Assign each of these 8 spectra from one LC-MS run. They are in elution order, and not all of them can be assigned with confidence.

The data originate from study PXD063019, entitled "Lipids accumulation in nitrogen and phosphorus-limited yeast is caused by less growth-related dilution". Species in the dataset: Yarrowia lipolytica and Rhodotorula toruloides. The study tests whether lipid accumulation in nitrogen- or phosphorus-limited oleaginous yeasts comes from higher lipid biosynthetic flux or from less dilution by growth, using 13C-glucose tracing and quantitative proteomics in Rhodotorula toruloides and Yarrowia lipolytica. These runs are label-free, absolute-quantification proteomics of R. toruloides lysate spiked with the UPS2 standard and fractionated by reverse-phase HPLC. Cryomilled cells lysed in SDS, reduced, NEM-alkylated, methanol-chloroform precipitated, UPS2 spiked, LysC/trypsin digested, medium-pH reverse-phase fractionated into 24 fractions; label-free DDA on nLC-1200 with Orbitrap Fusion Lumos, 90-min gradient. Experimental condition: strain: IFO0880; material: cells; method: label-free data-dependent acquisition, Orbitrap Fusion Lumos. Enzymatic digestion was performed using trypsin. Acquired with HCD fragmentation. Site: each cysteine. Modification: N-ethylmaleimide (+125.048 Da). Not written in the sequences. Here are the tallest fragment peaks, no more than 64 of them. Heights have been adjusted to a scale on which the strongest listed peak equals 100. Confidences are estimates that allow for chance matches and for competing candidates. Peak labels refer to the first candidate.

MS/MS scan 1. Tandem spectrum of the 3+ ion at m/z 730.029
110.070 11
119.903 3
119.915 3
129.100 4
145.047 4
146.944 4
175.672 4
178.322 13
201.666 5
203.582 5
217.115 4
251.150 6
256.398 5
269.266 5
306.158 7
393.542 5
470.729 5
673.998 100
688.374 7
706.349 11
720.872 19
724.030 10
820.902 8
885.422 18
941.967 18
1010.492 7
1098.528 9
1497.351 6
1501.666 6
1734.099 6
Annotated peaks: {"y(6)": 688.374, "y(8)^2": 470.729, "y(10)": 1098.528, "y(16)^2": 820.902, "y(17)^2": 885.422, "y(18)^2": 941.967, "y(19)^2": 1010.492, "y(19)^3": 673.998, "y(20)^3": 706.349, "b(3)": 306.158, "y(1)-18": 129.100, "prec-18^3": 724.030, "H immonium": 110.070}
Candidate: APHLESGAEVVSAHDGVNRDK 0.90

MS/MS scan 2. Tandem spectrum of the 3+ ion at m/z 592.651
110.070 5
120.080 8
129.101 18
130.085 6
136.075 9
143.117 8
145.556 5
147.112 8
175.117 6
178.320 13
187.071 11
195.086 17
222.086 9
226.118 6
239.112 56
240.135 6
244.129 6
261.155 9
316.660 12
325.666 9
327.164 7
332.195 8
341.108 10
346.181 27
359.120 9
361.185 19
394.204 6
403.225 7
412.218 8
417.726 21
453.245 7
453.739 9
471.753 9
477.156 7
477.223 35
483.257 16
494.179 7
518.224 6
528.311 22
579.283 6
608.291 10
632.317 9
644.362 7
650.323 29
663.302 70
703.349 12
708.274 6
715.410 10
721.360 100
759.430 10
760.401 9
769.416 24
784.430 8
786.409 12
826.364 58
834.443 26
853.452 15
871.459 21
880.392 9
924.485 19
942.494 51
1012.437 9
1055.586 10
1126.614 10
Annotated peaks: {"y(1)": 147.112, "y(2)": 261.155, "y(3)": 332.195, "y(4)": 403.225, "y(6)": 644.362, "y(7)": 715.410, "y(8)": 784.430, "y(9)": 871.459, "y(10)": 942.494, "y(10)^2": 471.753, "y(11)": 1055.586, "y(12)": 1126.614, "y(17)^2": 769.416, "b(2)": 239.112, "b(6)": 579.283, "b(7)": 650.323, "b(7)^2": 325.666, "b(8)": 721.360, "b(8)^2": 361.185, "b(9)": 834.443, "b(9)^2": 417.726, "b(10)^2": 453.245, "y(1)-18": 129.101, "y(1)-17": 130.085, "y(2)-17": 244.129, "y(9)-18": 853.452, "y(10)-18": 924.485, "y(17)-18^2": 760.401, "b(7)-18": 632.317, "b(7)-18^2": 316.660, "b(8)-18": 703.349, "internal-PAA": 240.135, "internal-PAATA": 412.218, "internal-PAATAA": 483.257, "H immonium": 110.070}
Candidate: THPAATAAIASS(-h2o)AQLAANK 0.75; alternatively THPAATAAIAS(-h2o)SAQLAANK 0.15
Positional isomers that this scan does not fully resolve.

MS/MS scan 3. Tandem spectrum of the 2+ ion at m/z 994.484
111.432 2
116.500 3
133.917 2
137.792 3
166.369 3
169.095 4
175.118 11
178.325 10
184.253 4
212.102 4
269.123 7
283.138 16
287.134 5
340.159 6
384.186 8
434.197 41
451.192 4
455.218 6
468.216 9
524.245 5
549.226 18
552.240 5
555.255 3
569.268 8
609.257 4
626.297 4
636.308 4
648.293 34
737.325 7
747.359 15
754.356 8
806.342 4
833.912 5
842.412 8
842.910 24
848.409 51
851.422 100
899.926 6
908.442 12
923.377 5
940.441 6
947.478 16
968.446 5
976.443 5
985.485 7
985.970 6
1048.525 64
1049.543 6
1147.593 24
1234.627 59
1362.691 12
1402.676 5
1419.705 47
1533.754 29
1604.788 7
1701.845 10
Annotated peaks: {"y(1)": 175.118, "y(4)": 434.197, "y(5)": 549.226, "y(6)": 648.293, "y(7)": 747.359, "y(8)": 848.409, "y(9)": 947.478, "y(10)": 1048.525, "y(11)": 1147.593, "y(12)": 1234.627, "y(13)": 1362.691, "y(14)": 1419.705, "y(15)": 1533.754, "y(16)": 1604.788, "y(17)": 1701.845, "y(17)^2": 851.422, "y(18)^2": 908.442, "b(3)": 287.134, "b(4)": 384.186, "b(5)": 455.218, "b(6)": 569.268, "b(7)": 626.297, "b(8)": 754.356, "b(10)": 940.441, "y(14)-17": 1402.676, "y(17)-18^2": 842.412, "y(17)-17^2": 842.910, "y(18)-17^2": 899.926, "b(3)-18": 269.123, "b(6)-17": 552.240, "b(7)-17": 609.257, "b(8)-17": 737.325, "prec-18^2": 985.485, "prec-17^2": 985.970, "internal-PA": 169.095, "internal-NP": 212.102, "internal-NPA": 283.138, "internal-PANG": 340.159, "internal-PANGQ": 468.216, "internal-PANGQS": 555.255}
Candidate: ATNPANGQSVTVTVVDGSDR 0.99

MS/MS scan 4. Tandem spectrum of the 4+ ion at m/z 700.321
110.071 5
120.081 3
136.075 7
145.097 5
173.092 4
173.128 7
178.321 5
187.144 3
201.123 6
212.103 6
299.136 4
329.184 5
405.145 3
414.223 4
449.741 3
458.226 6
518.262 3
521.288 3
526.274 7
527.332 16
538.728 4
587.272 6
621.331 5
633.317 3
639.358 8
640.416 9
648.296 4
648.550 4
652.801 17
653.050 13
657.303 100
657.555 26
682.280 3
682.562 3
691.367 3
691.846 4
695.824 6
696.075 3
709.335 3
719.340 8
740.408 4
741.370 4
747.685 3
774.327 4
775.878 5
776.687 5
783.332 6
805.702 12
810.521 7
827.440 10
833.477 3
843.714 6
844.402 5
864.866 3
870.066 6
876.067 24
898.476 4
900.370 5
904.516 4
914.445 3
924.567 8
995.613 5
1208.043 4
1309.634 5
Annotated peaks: {"y(4)": 526.274, "y(5)": 639.358, "y(6)": 740.408, "y(7)": 827.440, "y(7)^2": 414.223, "y(8)": 898.476, "y(8)^2": 449.741, "y(13)^2": 719.340, "y(14)^2": 775.878, "y(15)^2": 844.402, "y(19)^3": 709.335, "y(20)^3": 747.685, "y(21)^3": 776.687, "y(22)^2": 1208.043, "y(22)^3": 805.702, "y(23)^3": 843.714, "y(24)^3": 876.067, "y(24)^4": 657.303, "y(25)^4": 682.562, "b(2)": 173.092, "a(2)": 145.097, "prec-18^4": 695.824, "prec-17^4": 696.075, "internal-PNS": 299.136, "H immonium": 110.071, "F immonium": 120.081, "Y immonium": 136.075, "y(24)^4 isotope": 657.555}
Candidate: ATPNSSDSFGFHLSN(deam)SSYASTLDHVR 0.90

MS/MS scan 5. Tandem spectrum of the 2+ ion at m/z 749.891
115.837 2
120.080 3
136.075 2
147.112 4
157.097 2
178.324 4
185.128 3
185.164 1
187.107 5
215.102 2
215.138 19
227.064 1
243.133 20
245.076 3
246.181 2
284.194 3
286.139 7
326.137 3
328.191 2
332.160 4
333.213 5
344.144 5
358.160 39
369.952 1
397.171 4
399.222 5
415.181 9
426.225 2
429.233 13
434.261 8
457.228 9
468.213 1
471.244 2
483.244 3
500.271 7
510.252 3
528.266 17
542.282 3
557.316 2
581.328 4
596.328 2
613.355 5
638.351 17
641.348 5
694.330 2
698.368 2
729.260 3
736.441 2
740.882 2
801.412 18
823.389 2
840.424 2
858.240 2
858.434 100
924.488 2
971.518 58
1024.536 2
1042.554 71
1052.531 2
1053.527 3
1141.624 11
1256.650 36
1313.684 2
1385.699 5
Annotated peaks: {"y(1)": 147.112, "y(2)": 246.181, "y(3)": 333.213, "y(4)": 434.261, "y(5)": 581.328, "y(6)": 638.351, "y(7)": 801.412, "y(8)": 858.434, "y(9)": 971.518, "y(10)": 1042.554, "y(11)": 1141.624, "y(12)": 1256.650, "y(13)": 1385.699, "b(2)": 243.133, "b(3)": 358.160, "b(4)": 457.228, "b(5)": 528.266, "b(6)": 641.348, "b(7)": 698.368, "y(8)-18": 840.424, "y(10)-18": 1024.536, "b(5)-18": 510.252, "a(2)": 215.138, "a(4)": 429.233, "a(5)": 500.271, "a(6)": 613.355, "prec-18^2": 740.882, "internal-AL": 185.128, "internal-SV": 187.107, "internal-DV": 215.102, "internal-ED-18": 227.064, "internal-ED": 245.076, "internal-VAL": 284.194, "internal-DVA": 286.139, "internal-EDV-18": 326.137, "internal-EDV": 344.144, "internal-DVAL": 399.222, "internal-EDVA": 415.181, "F immonium": 120.080, "Y immonium": 136.075}
Candidate: LEDVALGYGFTSVK 0.99

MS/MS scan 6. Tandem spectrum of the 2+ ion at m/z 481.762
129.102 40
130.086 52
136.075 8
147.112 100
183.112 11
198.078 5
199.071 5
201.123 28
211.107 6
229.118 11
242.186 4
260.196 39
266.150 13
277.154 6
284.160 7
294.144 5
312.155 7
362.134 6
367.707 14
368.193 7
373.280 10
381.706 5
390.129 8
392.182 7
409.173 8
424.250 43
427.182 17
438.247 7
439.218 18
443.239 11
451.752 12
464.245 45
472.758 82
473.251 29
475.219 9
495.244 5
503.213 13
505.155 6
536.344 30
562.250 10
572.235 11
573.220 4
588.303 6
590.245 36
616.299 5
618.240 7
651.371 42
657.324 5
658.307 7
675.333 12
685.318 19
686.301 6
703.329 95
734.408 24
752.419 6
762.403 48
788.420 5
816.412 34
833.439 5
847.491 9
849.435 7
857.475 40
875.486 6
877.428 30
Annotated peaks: {"y(1)": 147.112, "y(2)": 260.196, "y(3)": 373.280, "y(4)": 536.344, "y(5)": 651.371, "y(6)": 734.408, "y(6)^2": 367.707, "y(7)": 847.491, "y(7)^2": 424.250, "b(2)": 229.118, "b(3)": 312.155, "b(4)": 427.182, "b(5)": 590.245, "b(6)": 703.329, "b(7)": 816.412, "y(1)-18": 129.102, "y(1)-17": 130.086, "y(2)-18": 242.186, "b(2)-18": 211.107, "b(3)-18": 294.144, "b(4)-18": 409.173, "b(5)-18": 572.235, "b(6)-18": 685.318, "a(2)": 201.123, "a(3)": 284.160, "a(5)": 562.250, "a(6)": 675.333, "a(7)": 788.420, "prec-18^2": 472.758, "prec-17^2": 473.251, "internal-T(-h2o)D": 199.071, "internal-YL": 277.154, "internal-T(-h2o)DY": 362.134, "internal-DYL": 392.182, "internal-LT(-h2o)DY": 475.219, "Y immonium": 136.075}
Candidate: DLT(-h2o)DYLIK 0.80; alternatively D(-h2o)LTDYLIK 0.10
Positional isomers that this scan does not fully resolve.

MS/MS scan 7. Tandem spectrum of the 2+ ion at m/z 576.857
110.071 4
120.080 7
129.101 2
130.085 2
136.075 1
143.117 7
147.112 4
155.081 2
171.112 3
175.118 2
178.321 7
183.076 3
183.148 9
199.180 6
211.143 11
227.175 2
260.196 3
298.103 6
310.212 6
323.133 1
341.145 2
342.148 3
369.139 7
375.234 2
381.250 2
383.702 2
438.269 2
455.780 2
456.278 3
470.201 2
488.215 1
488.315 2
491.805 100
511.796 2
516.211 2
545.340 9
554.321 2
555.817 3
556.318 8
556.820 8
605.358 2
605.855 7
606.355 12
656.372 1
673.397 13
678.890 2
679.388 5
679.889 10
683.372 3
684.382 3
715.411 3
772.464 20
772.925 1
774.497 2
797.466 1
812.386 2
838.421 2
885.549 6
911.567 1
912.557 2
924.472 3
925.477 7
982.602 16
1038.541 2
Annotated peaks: {"y(1)": 175.118, "y(3)": 375.234, "y(4)": 488.315, "y(5)": 545.340, "y(6)": 673.397, "y(7)": 772.464, "y(8)": 885.549, "y(9)": 982.602, "y(9)^2": 491.805, "b(2)": 171.112, "b(4)": 381.250, "y(6)-17": 656.372, "a(2)": 143.117, "internal-PL-28": 183.148, "internal-IL-28": 199.180, "internal-PL": 211.143, "internal-IL": 227.175, "internal-VPL": 310.212, "internal-PLVQ": 438.269}
Candidate: AVPLVQGILSR 0.99

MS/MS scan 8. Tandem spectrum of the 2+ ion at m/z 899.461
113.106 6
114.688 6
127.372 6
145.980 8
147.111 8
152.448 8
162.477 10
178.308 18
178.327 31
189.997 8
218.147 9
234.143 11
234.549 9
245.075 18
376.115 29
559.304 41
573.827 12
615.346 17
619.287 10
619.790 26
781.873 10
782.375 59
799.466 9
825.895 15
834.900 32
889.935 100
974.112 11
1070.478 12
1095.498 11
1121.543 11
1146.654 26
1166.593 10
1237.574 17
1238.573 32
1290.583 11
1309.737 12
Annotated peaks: {"y(1)": 147.111, "y(2)": 218.147, "y(6)": 615.346, "y(8)": 799.466, "y(11)": 1146.654, "y(11)^2": 573.827, "y(12)": 1309.737, "b(2)": 245.075, "b(3)": 376.115, "b(9)": 1070.478, "b(14)-18^2": 781.873, "b(14)-17^2": 782.375}
Candidate: DEMIYPHLAIPNSVAK 0.99